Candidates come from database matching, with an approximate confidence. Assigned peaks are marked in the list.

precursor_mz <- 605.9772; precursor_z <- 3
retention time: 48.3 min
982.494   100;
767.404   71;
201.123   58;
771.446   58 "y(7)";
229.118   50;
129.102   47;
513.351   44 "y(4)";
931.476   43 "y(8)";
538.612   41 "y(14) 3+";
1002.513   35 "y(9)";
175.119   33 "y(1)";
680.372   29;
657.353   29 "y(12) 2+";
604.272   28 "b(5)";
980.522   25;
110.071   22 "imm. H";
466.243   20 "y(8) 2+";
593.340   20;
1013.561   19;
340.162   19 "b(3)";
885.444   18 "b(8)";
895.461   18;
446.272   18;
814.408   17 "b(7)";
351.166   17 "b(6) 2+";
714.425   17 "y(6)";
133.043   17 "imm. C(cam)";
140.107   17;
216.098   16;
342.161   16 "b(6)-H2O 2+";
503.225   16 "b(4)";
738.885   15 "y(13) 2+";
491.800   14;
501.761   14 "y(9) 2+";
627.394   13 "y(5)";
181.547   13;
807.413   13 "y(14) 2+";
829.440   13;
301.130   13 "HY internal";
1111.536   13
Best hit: TTHYTPLAC[+57.0215]GSNPLKR (very strong)
Theoretical neutral mass: 1814.9098 Da
Mass error: +0.0 ppm
Matched intensity: 51%
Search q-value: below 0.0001
From protein: H/ACA ribonucleoprotein complex subunit DKC1 (DKC1, O60832)
Location: 66-81
Precursor neutral mass: 1814.910 Da
Order taken from the database: P13-K15
Likely also present: VESQSSFGTLR [z=2] - 229.118 b(2) | 446.272 y(4) | 593.340 y(5) | 680.372 y(6) | 767.404 y(7) | 895.461 y(8) | 982.494 y(9) | 1111.536 y(10)

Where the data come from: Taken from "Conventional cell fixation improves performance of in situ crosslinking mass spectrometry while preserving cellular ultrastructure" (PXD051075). Organisms in this study: Escherichia coli and Homo sapiens. Live, formaldehyde-fixed or fixed+permeabilized A549 cells labeled with 1 mM NHS ester for 30 min, Tris-quenched, formaldehyde reversed by boiling, SP3 cleanup, trypsin digest, C18 ZipTip; nanoLC C18 50 cm, Orbitrap Eclipse DDA stepped HCD. Conditions of this sample: strain: A549; material: cells; treatment: no fixation; dose: 1 mM labeling reagent; time: 30 min labeling; medium: Ham's F-12K with 10% FBS. Proteolytic enzyme: trypsin. Fragmentation by HCD; spectra measured on Orbitrap Eclipse.